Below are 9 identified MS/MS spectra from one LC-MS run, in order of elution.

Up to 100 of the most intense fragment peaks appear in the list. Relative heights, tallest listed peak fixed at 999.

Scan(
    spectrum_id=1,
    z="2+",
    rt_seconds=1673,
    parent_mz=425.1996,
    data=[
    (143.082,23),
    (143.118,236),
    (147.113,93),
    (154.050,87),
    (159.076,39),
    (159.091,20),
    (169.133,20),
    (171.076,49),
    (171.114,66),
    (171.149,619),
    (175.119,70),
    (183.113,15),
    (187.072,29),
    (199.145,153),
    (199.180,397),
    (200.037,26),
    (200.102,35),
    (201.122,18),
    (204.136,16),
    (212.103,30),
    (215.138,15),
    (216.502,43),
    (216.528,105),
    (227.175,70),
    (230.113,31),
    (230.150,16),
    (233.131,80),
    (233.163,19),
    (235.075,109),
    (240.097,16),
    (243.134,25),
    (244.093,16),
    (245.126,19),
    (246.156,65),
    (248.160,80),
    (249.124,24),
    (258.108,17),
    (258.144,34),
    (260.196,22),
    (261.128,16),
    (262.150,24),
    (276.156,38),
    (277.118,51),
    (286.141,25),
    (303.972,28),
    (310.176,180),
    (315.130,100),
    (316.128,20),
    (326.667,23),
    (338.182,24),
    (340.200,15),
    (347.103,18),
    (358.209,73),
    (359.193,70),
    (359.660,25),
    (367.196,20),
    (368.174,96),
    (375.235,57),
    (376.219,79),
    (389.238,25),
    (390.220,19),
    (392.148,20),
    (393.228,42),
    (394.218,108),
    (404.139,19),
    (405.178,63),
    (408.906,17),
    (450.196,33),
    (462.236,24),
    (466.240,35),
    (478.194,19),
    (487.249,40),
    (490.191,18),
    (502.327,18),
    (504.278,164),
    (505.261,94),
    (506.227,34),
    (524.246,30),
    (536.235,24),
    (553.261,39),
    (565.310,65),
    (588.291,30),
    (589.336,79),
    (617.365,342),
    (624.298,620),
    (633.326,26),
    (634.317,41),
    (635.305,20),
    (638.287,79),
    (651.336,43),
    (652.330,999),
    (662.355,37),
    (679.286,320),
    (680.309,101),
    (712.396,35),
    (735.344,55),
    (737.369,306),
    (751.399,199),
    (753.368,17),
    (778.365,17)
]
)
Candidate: AVGC[Carbamidomethyl]WEK
Estimated confidence: fairly high
Alternative assignments: n/a
Source protein: Hepatic and glial cell adhesion molecule (HEPACAM, A0A452DJ24)
Ions assigned:
143.118  a2
147.113  y1
159.091  imm W
171.114  b2
258.144  y2-H2O
276.156  y2
462.236  y3
679.286  y5
778.365  y6
Another precursor seems to contribute: VVFEQTK [z=2] - b2 199.145, y2 248.160, y3 376.219, y4 505.261, y5 652.330, y6 751.399

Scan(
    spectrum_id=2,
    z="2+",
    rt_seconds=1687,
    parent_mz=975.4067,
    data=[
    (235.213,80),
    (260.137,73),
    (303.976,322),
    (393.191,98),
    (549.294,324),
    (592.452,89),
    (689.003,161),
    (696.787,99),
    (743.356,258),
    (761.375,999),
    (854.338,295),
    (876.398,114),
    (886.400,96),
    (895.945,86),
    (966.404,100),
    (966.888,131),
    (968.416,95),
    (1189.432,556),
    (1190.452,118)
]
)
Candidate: LEGEEEEEEDPDRSMR
Estimated confidence: fairly high
Alternative assignments: n/a
Source protein: Chromogranin-A (CHGA, P05059)
Ions assigned:
393.191  y3
549.294  y4
696.787  y11++
743.356  y6-H2O
761.375  y6
854.338  y14++
876.398  y7
966.404  p-H2O++
966.888  p-NH3++
1189.432  b10

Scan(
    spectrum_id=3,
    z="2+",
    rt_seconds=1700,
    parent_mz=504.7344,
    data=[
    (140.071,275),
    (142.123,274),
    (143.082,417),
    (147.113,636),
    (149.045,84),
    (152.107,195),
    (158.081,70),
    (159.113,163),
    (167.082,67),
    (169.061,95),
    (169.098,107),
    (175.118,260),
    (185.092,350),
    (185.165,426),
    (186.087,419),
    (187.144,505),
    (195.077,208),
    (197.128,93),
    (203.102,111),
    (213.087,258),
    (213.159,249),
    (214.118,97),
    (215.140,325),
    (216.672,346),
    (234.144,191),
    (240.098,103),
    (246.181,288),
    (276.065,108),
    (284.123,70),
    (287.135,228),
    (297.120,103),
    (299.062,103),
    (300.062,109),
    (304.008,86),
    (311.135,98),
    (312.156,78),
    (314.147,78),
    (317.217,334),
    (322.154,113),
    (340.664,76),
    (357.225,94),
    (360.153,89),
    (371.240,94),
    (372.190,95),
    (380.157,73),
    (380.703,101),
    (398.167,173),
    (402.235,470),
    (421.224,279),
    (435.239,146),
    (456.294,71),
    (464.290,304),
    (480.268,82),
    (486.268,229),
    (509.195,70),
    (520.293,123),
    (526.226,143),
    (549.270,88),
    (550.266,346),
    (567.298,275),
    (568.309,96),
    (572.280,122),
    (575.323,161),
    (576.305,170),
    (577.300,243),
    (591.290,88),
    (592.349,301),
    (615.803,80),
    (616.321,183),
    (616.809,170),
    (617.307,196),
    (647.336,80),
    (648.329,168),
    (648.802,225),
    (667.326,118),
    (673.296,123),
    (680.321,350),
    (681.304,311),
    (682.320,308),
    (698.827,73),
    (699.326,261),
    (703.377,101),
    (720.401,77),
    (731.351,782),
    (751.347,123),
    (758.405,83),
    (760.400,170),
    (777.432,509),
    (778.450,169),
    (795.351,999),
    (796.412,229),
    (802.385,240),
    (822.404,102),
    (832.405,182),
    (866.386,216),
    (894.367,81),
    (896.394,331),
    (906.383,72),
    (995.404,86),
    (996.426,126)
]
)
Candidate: AAANMDLM[Oxidation]R
Estimated confidence: fairly high
Alternative assignments: n/a
Source protein: Cytosol aminopeptidase (LAP3, P00727)
Ions assigned:
143.082  b2
175.118  y1
214.118  b3
311.135  b4-NH3
322.154  y2
371.240  y3-CH4SO
435.239  y3
486.268  y4-CH4SO
550.266  y4
617.307  y5-CH4SO
681.304  y5
731.351  y6-CH4SO
795.351  y6
802.385  y7-CH4SO
866.386  y7
Another precursor seems to contribute: LTDC[Carbamidomethyl]VVM[Oxidation]R [z=2] - b2 215.140, y3 421.224, y4 520.293, y5 680.321, y7 896.394

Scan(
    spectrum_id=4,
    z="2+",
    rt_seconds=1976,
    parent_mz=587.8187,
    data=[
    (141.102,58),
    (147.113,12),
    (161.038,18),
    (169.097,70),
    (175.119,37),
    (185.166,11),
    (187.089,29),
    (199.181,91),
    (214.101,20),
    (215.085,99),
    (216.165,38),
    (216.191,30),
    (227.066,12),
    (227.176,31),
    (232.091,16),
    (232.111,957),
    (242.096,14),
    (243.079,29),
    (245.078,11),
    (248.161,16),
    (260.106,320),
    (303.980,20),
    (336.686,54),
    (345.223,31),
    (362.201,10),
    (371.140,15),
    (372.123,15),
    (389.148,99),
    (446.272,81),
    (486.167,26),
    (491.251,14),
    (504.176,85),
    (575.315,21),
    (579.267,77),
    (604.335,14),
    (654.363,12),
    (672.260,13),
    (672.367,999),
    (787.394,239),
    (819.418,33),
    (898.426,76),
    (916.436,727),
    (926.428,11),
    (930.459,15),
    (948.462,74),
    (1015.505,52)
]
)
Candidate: LIESQIETNK
Estimated confidence: fairly high
Alternative assignments: n/a
Source protein: Transketolase-like protein 1 (TKTL1, Q2NL26)
Ions assigned:
147.113  y1
199.181  a2
227.176  b2
362.201  y3
491.251  y4
604.335  y5
819.418  y7
930.459  y8-H2O
948.462  y8
Another precursor seems to contribute: C[Carbamidomethyl]VEDPETGLR [z=2] - y1 175.119, b2 260.106, y3 345.223, b3 389.148, y4 446.272, b4 504.176, y5 575.315, y6 672.367, y7 787.394, y8 916.436, y9 1015.505

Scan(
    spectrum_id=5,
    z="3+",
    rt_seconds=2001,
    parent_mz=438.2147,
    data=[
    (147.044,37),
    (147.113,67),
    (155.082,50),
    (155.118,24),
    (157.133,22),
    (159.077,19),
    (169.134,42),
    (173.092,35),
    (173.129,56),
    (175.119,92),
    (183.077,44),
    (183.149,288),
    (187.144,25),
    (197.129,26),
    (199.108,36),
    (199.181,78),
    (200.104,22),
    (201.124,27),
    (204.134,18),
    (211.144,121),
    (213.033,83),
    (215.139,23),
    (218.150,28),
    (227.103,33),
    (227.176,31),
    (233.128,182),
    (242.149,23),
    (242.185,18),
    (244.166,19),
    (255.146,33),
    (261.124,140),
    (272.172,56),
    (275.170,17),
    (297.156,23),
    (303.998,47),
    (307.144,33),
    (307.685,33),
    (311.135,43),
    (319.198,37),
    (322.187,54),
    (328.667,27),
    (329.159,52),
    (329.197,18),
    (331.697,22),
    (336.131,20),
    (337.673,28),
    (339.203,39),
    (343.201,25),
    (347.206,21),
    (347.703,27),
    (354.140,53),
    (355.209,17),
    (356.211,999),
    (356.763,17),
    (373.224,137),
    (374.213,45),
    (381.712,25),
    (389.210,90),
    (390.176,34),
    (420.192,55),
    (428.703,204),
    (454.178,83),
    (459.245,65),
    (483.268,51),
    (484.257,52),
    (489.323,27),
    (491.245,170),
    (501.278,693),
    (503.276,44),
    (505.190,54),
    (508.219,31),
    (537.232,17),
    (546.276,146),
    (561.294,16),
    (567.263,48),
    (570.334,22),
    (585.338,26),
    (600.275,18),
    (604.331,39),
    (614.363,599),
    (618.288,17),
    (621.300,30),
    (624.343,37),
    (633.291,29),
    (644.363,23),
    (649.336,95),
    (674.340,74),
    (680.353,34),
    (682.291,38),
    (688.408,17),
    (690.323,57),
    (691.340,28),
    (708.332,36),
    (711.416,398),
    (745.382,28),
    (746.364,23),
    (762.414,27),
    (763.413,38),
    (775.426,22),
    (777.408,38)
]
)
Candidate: LKPEYDIM[Oxidation]C[Carbamidomethyl]K
Estimated confidence: fairly high
Alternative assignments: n/a
Source protein: Obg-like ATPase 1 (OLA1, Q2HJ33)
Ions assigned:
147.113  y1
242.185  b2
307.144  y2
454.178  y3
567.263  y4
600.275  y9++
618.288  y5-CH4SO
682.291  y5
746.364  b6
Another precursor seems to contribute: SEHPGLSIGDTAK [z=3] - y2 218.150, y3 319.198, b3 354.140, y5 491.245, y6 604.331, b6 621.300, b7 708.332

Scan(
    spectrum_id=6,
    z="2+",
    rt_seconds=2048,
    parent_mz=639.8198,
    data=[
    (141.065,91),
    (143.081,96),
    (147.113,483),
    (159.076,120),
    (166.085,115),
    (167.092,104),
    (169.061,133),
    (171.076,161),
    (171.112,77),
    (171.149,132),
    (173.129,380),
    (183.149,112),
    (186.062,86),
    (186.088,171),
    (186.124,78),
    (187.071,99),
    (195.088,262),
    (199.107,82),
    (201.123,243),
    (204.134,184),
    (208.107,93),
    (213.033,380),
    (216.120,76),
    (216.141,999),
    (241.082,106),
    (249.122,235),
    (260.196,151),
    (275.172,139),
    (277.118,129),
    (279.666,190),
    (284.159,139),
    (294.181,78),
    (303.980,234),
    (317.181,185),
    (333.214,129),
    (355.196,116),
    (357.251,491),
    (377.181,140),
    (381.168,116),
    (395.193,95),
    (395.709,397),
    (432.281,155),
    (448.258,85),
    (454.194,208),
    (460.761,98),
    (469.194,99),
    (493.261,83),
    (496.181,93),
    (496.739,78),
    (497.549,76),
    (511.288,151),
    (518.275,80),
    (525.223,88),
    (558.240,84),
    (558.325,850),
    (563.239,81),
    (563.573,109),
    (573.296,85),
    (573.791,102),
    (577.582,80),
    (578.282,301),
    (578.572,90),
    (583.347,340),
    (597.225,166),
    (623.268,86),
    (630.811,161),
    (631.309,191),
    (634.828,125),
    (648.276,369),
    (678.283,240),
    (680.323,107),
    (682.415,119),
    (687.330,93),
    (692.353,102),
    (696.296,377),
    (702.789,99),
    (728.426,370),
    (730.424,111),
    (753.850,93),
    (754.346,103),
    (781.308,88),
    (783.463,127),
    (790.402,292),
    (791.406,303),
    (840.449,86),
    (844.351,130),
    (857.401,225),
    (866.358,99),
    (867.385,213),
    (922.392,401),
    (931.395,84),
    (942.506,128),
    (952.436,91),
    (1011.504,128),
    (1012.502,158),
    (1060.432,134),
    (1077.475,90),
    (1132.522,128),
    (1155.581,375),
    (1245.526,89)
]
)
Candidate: DQDHTVPEPLK
Estimated confidence: high
Alternative assignments: n/a
Source protein: Microtubule associated protein 6 (MAP6, E1B919)
Ions assigned:
147.113  y1
260.196  y2
357.251  y3
460.761  y8++
496.181  b4
518.275  y9++
573.296  y10-H2O++
573.791  y10-NH3++
583.347  y5
597.225  b5
630.811  p-H2O++
631.309  p-NH3++
678.283  b6-H2O
682.415  y6
696.296  b6
783.463  y7
922.392  b8
1132.522  b10

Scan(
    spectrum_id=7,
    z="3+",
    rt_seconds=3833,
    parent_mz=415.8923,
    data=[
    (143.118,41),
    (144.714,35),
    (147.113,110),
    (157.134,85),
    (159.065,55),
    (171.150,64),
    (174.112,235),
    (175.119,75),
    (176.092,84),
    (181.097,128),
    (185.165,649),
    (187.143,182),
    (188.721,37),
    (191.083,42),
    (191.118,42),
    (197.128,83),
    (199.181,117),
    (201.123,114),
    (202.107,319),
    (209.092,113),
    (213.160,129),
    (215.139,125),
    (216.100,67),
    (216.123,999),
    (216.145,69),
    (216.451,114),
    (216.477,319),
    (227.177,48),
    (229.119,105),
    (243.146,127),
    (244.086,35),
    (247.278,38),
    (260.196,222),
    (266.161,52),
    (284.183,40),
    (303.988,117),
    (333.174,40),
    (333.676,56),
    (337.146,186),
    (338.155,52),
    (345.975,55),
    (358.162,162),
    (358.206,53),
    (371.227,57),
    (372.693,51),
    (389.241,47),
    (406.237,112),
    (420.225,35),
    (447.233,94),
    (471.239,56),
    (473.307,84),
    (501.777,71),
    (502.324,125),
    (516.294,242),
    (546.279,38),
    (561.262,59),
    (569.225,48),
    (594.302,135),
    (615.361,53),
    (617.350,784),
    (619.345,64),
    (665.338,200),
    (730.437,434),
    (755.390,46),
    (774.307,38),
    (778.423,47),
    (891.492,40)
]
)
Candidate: EPQLIAFYHK
Estimated confidence: fairly high
Alternative assignments: n/a
Source protein: Sodium/hydrogen exchanger 1 (SLC9A1, Q28036)
Ions assigned:
147.113  y1
209.092  b2-H2O
266.161  y2-H2O
333.174  y5++
337.146  b3-H2O
447.233  y3
501.777  y8-NH3++
594.302  y4
665.338  y5
778.423  y6

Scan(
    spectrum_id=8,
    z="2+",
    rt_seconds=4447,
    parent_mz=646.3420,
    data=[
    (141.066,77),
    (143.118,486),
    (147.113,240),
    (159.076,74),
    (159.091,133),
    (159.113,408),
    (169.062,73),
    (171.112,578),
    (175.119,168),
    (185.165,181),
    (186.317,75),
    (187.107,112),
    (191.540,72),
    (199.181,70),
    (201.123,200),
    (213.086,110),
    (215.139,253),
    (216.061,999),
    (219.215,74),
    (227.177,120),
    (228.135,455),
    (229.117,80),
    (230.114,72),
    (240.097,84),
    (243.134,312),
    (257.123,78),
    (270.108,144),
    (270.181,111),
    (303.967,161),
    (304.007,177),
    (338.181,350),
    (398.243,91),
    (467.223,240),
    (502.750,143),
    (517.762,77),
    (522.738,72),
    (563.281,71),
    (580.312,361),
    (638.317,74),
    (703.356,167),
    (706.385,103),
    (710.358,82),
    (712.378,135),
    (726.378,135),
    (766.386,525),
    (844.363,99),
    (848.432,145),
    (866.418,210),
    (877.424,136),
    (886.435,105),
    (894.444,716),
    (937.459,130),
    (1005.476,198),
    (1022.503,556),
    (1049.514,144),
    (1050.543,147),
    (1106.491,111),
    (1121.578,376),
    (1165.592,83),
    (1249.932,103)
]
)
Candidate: AVVQQWLEYR
Estimated confidence: high
Alternative assignments: n/a
Source protein: Eukaryotic translation elongation factor 1 epsilon-1 (EEF1E1, Q3SZ15)
Ions assigned:
143.118  a2
159.091  imm W
171.112  b2
175.119  y1
215.139  internal-LE-CO
228.135  internal-VQ
243.134  internal-LE
257.123  internal-QQ
270.181  b3
338.181  y2
398.243  b4
467.223  y3
502.750  y7-H2O++
563.281  y4-NH3
580.312  y4
712.378  b6
766.386  y5
877.424  y6-NH3
894.444  y6
1005.476  y7-NH3
1022.503  y7
1121.578  y8

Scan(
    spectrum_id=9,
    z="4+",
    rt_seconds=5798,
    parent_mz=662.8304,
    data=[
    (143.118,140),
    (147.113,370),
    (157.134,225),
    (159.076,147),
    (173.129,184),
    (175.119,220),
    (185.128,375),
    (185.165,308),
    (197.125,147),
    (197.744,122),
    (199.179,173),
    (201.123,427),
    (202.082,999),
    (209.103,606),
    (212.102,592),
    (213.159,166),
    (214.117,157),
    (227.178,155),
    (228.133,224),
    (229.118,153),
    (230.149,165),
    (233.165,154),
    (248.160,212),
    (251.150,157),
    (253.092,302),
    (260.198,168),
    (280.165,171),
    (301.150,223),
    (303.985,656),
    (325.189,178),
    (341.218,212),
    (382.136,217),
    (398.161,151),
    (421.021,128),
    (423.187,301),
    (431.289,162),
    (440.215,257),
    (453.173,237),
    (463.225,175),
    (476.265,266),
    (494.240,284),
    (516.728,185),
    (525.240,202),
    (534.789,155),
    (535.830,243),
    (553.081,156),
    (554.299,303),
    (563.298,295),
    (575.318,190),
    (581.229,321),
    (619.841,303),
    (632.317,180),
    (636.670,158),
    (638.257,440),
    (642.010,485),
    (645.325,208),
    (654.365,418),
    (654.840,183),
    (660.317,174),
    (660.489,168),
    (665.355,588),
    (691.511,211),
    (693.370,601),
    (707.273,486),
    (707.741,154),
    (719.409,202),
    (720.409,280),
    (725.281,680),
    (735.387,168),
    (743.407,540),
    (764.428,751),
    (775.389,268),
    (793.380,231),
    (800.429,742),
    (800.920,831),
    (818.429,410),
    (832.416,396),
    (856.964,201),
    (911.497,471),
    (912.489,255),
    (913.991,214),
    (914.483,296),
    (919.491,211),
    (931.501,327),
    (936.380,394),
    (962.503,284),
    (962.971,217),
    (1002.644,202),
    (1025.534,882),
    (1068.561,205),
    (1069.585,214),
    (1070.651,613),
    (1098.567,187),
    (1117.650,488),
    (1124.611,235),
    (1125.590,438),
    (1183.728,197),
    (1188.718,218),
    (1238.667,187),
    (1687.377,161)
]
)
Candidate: DHEAQGSPNIDVFLGHINVEDITK
Estimated confidence: high
Alternative assignments: n/a
Source protein: Complement C1r subcomponent (C1R, A0A3Q1MGP1)
Ions assigned:
147.113  y1
230.149  y2-H2O
248.160  y2
253.092  b2
325.189  internal-PNI
382.136  b3
440.215  internal-PNID
453.173  b4
476.265  y4
516.728  b10-NH3++
525.240  b10++
534.789  y9++
554.299  y10-H2O++
563.298  y10++
581.229  b5
619.841  y11++
638.257  b6
642.010  y17+++
693.370  y12++
707.273  b7-H2O
725.281  b7
800.429  y14++
818.429  y7
856.964  y15++
913.991  y16++
914.483  y8-NH3
931.501  y8
936.380  b9
962.503  y17++
1025.534  y19-H2O++
1068.561  y9
1098.567  y20++
1125.590  y10
1238.667  y11

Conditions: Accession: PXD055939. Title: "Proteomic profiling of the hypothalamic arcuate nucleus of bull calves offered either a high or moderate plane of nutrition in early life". The biological source of the sample is Bos taurus. Experimental condition: material: hypothalamic arcuate nucleus. Digestion enzyme: trypsin. The instrument in this experiment was Q Exactive HF; ions were fragmented by HCD.